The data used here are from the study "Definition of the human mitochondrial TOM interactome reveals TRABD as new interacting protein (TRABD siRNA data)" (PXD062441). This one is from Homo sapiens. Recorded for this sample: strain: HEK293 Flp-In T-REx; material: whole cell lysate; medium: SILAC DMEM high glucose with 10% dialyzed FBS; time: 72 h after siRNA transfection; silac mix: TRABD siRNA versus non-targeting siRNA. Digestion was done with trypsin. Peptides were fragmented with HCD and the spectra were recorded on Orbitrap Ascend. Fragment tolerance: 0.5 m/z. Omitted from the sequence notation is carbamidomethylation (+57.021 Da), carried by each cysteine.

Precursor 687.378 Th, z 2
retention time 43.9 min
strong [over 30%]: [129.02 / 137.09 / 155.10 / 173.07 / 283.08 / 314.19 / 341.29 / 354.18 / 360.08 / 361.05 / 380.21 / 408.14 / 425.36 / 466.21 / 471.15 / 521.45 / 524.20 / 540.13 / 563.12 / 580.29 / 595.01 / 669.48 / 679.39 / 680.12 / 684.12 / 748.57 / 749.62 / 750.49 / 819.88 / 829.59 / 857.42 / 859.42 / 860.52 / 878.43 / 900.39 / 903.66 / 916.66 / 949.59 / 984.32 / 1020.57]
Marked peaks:
595.01 y_12++
749.62 y_7
949.59 y_9
1020.57 y_10
137.09 y_1-H2O
354.18 b_5
425.36 b_6
129.02 b_2
750.49 y_7 M+1
283.08 b_4
878.43 y_8
155.10 y_1
Possible identities:
* AGGPAAAEPLLAAEK(+8.01)	secure
PTMs: a heavy SILAC label on K15 | Elemental formula: C54[13C]6H100N14[15N]2O20 | Matched intensity: 34% | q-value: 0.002 | Organism: Homo sapiens | Measured neutral mass: 1372.741 Da | Order taken from the database: A1-G2, P9-E14